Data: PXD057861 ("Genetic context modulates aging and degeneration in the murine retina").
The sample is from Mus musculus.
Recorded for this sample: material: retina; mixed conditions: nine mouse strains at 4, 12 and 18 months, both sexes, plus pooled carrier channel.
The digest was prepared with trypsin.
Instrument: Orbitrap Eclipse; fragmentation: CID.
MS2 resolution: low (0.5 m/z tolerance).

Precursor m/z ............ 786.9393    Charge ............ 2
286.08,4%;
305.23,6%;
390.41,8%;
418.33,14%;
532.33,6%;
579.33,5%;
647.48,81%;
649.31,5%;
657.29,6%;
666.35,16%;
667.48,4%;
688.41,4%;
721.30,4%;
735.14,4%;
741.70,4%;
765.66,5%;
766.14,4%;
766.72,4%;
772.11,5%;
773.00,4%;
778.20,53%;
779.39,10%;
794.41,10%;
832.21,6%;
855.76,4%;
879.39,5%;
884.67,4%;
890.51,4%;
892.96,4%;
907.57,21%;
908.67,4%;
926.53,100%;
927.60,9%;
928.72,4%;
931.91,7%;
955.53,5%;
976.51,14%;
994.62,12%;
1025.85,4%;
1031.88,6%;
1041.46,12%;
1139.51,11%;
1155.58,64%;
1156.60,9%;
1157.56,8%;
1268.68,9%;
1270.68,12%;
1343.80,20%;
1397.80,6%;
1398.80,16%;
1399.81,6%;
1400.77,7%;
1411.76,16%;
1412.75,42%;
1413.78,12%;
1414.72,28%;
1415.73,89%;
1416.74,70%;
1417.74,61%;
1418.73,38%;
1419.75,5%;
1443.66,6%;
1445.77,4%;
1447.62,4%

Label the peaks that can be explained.
579.33 = y4, 666.35 = y5, 926.53 = y7, 1041.46 = y8, 1155.58 = y9, 418.33 = b1, 532.33 = b2, 647.48 = b3, 794.41 = b4, 907.57 = b5, 994.62 = b6, 1270.68 = b8, 1398.80 = b9, 286.08 = y2-NH3, 649.31 = y5-NH3, 890.51 = b5-NH3, 976.51 = b6-H2O, 1139.51 = b7-H2O, 778.20 = precursor-H2O 2+, 667.48 = y5 M+1, 908.67 = b5 M+1, 927.60 = y7 M+1, 1156.60 = y9 M+1, 1399.81 = b9 M+1

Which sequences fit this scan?
(tmtpro)-LNDFISYLQR
How sure: 0.99

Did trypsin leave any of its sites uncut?
Zero missed sites.

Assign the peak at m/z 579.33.
m/z 579.33 is due to y4, that is, the last 4 residues (YLQR), charge 1+.

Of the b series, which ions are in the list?
b1, b2, b3, b4, b5, b6, b8 and b9.

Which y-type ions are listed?
y4, y5, y7, y8 and y9.